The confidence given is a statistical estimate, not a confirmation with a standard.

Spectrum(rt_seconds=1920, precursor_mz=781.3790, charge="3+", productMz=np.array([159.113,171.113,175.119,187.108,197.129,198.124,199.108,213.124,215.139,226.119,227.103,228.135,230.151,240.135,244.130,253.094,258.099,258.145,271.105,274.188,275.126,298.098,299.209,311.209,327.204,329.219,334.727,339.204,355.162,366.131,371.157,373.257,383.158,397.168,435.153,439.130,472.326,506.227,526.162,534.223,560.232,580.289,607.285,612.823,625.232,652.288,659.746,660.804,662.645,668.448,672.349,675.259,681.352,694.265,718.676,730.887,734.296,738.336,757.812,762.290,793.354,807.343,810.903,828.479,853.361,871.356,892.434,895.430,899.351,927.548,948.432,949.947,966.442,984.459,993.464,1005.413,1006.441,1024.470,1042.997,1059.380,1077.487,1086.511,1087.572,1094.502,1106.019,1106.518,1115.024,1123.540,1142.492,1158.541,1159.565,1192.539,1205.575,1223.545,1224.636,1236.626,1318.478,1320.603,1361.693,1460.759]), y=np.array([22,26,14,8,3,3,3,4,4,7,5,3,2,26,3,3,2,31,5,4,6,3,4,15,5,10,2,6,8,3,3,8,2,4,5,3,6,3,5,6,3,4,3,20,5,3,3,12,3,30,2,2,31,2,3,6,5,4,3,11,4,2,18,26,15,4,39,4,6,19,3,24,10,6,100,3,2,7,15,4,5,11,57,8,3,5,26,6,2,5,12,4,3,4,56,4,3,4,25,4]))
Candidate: LGSVSDYC[+57.0215]VHHC[+57.0215]VC[+57.0215]PVVVVR
How sure: confident, 99%
PTMs: carbamidomethylation on C8, carbamidomethylation on C12 and carbamidomethylation on C14 | Theoretical neutral mass: 2341.1130 Da | Precursor mass error: +0.9 ppm | Backbone bonds with an ion: 18 of 19 | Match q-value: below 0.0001 | Order not shown by the fragments: P15-V16
Fragment assignments: {"993.464": "y16^2+", "1087.572": "y9", "1224.636": "y10", "892.434": "y14^2+", "258.145": "b3", "681.352": "y11^2+", "668.448": "y6", "1115.024": "y19^2+", "171.113": "b2", "240.135": "b3-H2O", "828.479": "y7", "1361.693": "y11", "949.947": "y15^2+", "159.113": "internal SV-CO", "612.823": "y10^2+", "927.548": "y8", "810.903": "y13^2+", "1042.997": "y17^2+", "175.119": "y1", "1086.511": "y18^2+", "373.257": "y3", "187.108": "internal SV", "226.119": "internal GSV-H2O", "534.223": "internal C[+57.0215]VHH", "339.204": "b4-H2O", "730.887": "y12^2+", "472.326": "y4", "984.459": "y16-H2O^2+", "275.126": "internal HH", "1106.518": "y19-NH3^2+", "526.162": "internal SDYC[+57.0215]", "274.188": "y2", "1460.759": "y12", "397.168": "internal C[+57.0215]VH", "1106.019": "y19-H2O^2+", "366.131": "internal SDY", "560.232": "internal YC[+57.0215]VH", "298.098": "internal HC[+57.0215]", "197.129": "internal PV", "439.130": "internal DYC[+57.0215]", "244.130": "internal GSV", "230.151": "a3", "334.727": "y6^2+"}

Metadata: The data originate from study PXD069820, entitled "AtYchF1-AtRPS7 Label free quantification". Sample organism: Arabidopsis thaliana. Conditions of this sample: material: whole seedlings; time: 11 days old. Protein cleavage by trypsin. The spectra come from Orbitrap Fusion Lumos, and fragmentation was by HCD.